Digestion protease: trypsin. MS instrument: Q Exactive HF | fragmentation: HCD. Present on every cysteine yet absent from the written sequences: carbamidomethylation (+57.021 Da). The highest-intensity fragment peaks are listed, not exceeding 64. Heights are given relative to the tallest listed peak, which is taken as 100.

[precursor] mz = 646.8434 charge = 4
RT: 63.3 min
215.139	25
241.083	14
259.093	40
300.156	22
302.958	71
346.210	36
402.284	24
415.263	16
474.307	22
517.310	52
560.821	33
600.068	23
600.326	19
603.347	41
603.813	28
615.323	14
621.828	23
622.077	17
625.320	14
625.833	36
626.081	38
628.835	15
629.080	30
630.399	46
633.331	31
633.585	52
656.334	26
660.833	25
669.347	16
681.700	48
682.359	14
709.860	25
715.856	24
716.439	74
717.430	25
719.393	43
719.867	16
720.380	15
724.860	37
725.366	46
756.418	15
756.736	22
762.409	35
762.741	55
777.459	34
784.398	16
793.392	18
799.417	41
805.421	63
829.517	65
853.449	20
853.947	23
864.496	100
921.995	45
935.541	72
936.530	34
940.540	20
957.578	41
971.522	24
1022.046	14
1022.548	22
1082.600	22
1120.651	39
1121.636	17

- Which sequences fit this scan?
  GLEEITVHNKDEVYQILEKGAAK, 0.99

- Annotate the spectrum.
  - y4+, 346.210
- y5+, 474.307
- y6+, 603.347
- y7+, 716.439
- y8+, 829.517
- y8++, 415.263
- y9+, 957.578
- y10+, 1120.651
- y10++, 560.821
- y15++, 853.449
- y16++, 921.995
- y17++, 971.522
- y18++, 1022.046
- y18+++, 681.700
- y19+++, 719.393
- y20+++, 762.409
- y21+++, 805.421
- b3+, 300.156
- y9-NH3+, 940.540
- b6-H2O+, 625.320
- y20+++ M+1, 762.741
- y15++ M+1, 853.947
- y18++ M+1, 1022.548

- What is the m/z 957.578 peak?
  m/z 957.578 represents y9+, namely the last 9 residues (QILEKGAAK), charge 1+.

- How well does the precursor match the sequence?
  By calculation the m/z is 646.8459, which means an error of -3.8 ppm.

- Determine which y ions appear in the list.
  y4, y5, y6, y7, y8, y9, y10, y15, y16, y17, y18, y19, y20 and y21.

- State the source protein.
  Kinesin-like protein KIF11 (KIF11, P52732), residues 198 to 220.